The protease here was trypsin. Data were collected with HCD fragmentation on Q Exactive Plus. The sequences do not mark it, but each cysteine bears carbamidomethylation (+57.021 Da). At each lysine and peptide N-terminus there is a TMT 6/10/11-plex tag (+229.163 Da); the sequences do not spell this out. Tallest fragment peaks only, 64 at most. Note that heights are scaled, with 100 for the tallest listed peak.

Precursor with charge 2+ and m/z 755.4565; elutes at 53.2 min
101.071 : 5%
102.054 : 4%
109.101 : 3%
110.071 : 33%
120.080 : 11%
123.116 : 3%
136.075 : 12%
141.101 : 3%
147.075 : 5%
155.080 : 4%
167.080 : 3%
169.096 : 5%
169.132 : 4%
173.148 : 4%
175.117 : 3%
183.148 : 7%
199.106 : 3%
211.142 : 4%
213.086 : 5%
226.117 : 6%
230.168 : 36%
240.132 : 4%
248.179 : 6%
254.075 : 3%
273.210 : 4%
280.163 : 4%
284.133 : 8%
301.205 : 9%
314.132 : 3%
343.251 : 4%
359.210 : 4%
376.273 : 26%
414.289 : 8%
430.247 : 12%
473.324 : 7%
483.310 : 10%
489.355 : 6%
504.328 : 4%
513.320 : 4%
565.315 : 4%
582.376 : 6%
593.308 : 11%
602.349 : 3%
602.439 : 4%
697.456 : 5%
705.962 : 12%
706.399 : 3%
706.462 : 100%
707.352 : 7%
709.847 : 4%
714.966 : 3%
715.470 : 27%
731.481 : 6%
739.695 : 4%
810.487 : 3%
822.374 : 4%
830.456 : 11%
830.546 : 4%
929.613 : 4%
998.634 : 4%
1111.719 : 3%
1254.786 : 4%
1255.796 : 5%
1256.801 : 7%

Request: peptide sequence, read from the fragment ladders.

For the precursor at m/z 755.4565 in charge state 2+, the neutral mass is 1508.898 Da.

Reading the y ions from the C-terminus, with water plus a proton (19.018) as the start:
y1 376.273: +357.255 = K(+229.16)
y2 489.355: +113.082 = L/I
y3 602.439: +113.084 = L/I
y4 731.481: +129.042 = E
y5 830.546: +99.065 = V
y6 929.613: +99.067 = V
Subtract the last y ion from the whole peptide (MH+): 580.29 = a gap that this step does not resolve

b ions in order from the N-terminus, measured from a proton (1.007):
b1 301.205: +300.198 = A with the terminal +229.16
b2 414.289: +113.084 = L/I

The complement of y 929.613 lies 167.01 from b 414.289: S(+79.97)

Result: ALS(ph)VVELLK, 1508.898 Da (calculated). The ladders do not distinguish L from I.

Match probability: 99%
Peak annotations:
376.273  y1
489.355  y2
602.439  y3
731.481  y4
830.546  y5
929.613  y6
301.205  b1
414.289  b2
998.634  y7-H3PO4
1111.719  y8-H3PO4
483.310  b3-H3PO4
582.376  b4-H3PO4
810.487  b6-H3PO4
273.210  a1
706.462  parent-H3PO4 2+
102.054  imm. E
230.168  cleaved tag